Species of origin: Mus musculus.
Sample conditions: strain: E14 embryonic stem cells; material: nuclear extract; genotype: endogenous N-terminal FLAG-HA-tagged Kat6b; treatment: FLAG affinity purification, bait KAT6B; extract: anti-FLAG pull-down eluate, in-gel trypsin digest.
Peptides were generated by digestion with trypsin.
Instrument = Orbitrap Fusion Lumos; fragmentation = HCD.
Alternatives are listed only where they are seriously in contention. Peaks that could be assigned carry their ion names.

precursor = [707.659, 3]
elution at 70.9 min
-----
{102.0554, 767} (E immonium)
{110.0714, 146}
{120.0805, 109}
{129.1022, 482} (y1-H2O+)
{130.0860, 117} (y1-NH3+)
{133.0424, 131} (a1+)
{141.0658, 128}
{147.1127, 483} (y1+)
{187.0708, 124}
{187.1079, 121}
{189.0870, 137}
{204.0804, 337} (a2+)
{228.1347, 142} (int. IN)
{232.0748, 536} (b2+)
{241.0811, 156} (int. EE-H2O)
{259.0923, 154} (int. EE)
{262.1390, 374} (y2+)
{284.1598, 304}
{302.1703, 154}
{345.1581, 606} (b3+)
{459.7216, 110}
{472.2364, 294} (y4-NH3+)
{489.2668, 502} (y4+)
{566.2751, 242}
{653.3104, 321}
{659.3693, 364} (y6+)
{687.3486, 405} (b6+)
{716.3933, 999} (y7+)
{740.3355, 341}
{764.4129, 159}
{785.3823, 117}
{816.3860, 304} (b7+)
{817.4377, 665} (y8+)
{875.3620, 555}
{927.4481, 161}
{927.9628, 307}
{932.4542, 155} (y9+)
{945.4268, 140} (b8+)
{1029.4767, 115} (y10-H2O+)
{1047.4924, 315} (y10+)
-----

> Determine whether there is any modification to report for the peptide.
Yes. Mods: carbamidomethylation on C1.

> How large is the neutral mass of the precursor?
2119.955 Da, which is the difference m/z − 1.00728 multiplied by 3.

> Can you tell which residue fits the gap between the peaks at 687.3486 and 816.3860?
Measured gap 129.0374 versus residue mass 129.0426: a match to glutamate (E).

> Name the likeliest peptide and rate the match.
C[Carbamidomethyl]AIKDVEEEDDTGGINLDK (prob. 0.99)

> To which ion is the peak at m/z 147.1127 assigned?
m/z: 147.1127 | Ion: y1+ | Description: the last residue (K), charge 1+

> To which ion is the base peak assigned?
The peak at m/z 716.3933 is assigned to y7+, which represents the last 7 residues (GGINLDK), charge 1+.

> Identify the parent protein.
Probable ATP-dependent RNA helicase DDX10 (Ddx10, Q80Y44), residues 709 to 727.